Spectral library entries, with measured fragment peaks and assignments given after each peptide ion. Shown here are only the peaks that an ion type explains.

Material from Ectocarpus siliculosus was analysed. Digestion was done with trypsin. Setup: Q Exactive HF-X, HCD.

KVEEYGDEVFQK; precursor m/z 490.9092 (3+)
136.076 | 100 <Imm-Y>
129.103 | 65 <y1-H2O>
422.241 | 46 <y3>
120.081 | 42 <Imm-F>
147.113 | 32 <y1>
486.257 | 32 <b4>
521.310 | 22 <y4>
258.144 | 21 <y2-NH3>
130.087 | 18 <y1-NH3>
102.056 | 17 <Imm-E>
821.372 | 16 <b7>
275.172 | 14 <y2>
650.348 | 12 <y5>
649.320 | 11 <b5>
257.161 | 10 <y2-H2O>
950.413 | 9 <b8>
357.214 | 8 <b3>
765.372 | 8 <y6>
706.346 | 7 <b6>
468.245 | 7 <b4-H2O>
302.098 | 6 <internal-GDE>
Assignment confidence: firm

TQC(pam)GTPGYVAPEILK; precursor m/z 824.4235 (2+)
1086.620 | 100 <y10>
230.114 | 49 <b2>
599.375 | 45 <y5>
333.123 | 33 <internal-C(pam)GT>
129.102 | 30 <y1-H2O>
670.414 | 25 <y6>
136.075 | 23 <Imm-Y>
1418.736 | 19 <y13>
315.111 | 16 <internal-C(pam)GT-H2O>
147.113 | 16 <y1>
404.154 | 15 <b3>
1244.682 | 15 <y12>
232.075 | 12 <internal-C(pam)G>
769.489 | 10 <y7>
260.198 | 10 <y2>
989.561 | 9 <y9>
544.215 | 9 <b5-H2O>
562.225 | 8 <b5>
340.184 | 7 <internal-PEI>
978.438 | 7 <b9>
543.808 | 6 <y10^2>
1187.646 | 6 <y11>
130.086 | 6 <y1-NH3>
227.101 | 6 <internal-PE>
Assignment confidence: good

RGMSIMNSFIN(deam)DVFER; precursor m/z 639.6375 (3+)
780.353 | 100 <y6>
893.440 | 70 <y7>
545.287 | 31 <b5>
550.299 | 30 <y4>
877.403 | 30 <b8>
1024.468 | 28 <b9>
676.327 | 25 <b6>
665.326 | 24 <y5>
859.390 | 22 <b8-H2O>
175.119 | 22 <y1>
790.365 | 19 <b7>
996.473 | 16 <a9>
430.200 | 12 <b8-H2O^2>
875.433 | 11 <y7-H2O>
849.405 | 11 <a8>
439.204 | 10 <b8^2>
451.228 | 10 <y3>
1040.510 | 9 <y8>
763.328 | 9 <y6-NH3>
762.348 | 7 <y6-H2O>
517.293 | 6 <a5>
184.072 | 6 <internal-NS-H2O>
202.083 | 5 <internal-NS>
1127.531 | 4 <y9>
246.091 | 4 <internal-MN>
1007.444 | 4 <b9-NH3>
447.219 | 4 <y7^2>
Assignment confidence: firm